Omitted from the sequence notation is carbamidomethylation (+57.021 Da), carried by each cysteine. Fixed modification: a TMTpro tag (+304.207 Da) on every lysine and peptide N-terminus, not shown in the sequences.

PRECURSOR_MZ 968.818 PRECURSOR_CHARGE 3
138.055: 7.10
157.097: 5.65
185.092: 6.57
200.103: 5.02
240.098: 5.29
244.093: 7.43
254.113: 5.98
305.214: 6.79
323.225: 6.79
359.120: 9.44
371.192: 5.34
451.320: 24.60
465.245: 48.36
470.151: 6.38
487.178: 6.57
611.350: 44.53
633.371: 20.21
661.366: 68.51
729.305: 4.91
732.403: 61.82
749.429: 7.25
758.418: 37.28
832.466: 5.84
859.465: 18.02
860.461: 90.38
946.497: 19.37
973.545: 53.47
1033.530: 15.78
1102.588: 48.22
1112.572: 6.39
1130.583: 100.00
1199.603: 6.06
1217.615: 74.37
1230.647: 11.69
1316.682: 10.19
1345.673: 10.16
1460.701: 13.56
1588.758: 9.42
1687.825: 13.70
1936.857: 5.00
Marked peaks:
y1: 451.320
y2: 611.350
y3: 758.418
y4: 859.465
y5: 946.497
y6: 1033.530
y7: 1130.583
y8: 1217.615
y9: 1316.682
b1: 465.245
b3: 661.366
b4: 732.403
b5: 860.461
b6: 973.545
b7: 1102.588
b8: 1230.647
b9: 1345.673
b10: 1460.701
b11: 1588.758
b12: 1687.825
y7-H2O: 1112.572
y8-H2O: 1199.603
a3: 633.371
a5: 832.466
internal SP-CO: 157.097
internal SP: 185.092
internal AQ: 200.103
internal QD: 244.093
internal QDD: 359.120
internal QLE: 371.192
internal QDDQ: 487.178
intact tag: 305.214
Possible identities:
- CPVAQLEQDDQVSPSSTFCK - firm
Modified residues: only the fixed ones; Calculated mass: 2903.4290 Da; Intensity explained: 95%; Cleavages seen: 18 of 19; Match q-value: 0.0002; Taxon: Rattus norvegicus; Precursor neutral mass: 2903.432 Da

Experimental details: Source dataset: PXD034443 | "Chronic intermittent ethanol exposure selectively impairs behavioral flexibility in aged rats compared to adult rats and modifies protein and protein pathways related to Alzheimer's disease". Sample: Rattus norvegicus. Experimental condition: material: hippocampus; time: aged (70 weeks old at start); tmt mix: ethanol gavage and water gavage rats; fraction: 21. Protease: trypsin. Which instrument? Q Exactive HF.